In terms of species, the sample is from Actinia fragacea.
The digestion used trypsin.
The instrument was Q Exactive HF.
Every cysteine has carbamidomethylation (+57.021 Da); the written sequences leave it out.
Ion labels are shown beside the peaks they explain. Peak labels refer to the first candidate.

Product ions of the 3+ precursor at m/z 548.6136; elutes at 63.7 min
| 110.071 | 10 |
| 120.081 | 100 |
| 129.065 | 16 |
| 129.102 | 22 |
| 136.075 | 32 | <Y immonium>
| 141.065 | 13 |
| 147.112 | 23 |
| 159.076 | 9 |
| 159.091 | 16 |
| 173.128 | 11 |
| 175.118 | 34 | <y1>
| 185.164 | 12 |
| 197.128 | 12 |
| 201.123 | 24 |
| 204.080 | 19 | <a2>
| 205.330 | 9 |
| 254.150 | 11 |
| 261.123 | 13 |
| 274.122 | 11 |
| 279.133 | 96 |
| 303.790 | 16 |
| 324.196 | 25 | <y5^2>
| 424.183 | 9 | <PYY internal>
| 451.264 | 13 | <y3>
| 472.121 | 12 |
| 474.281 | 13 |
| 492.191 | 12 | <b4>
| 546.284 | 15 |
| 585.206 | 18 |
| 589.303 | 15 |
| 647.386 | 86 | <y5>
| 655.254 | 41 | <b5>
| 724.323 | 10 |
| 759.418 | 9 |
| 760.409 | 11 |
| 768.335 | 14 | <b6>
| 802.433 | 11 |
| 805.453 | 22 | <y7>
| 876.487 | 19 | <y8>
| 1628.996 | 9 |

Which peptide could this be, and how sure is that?
CAPYYLASAPVLYR (99%)

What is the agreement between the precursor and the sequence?
Referenced to the computed m/z of 548.6132, the error is +0.7 ppm.

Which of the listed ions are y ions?
y1, y3, y5, y7 and y8.

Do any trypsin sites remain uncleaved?
There are none.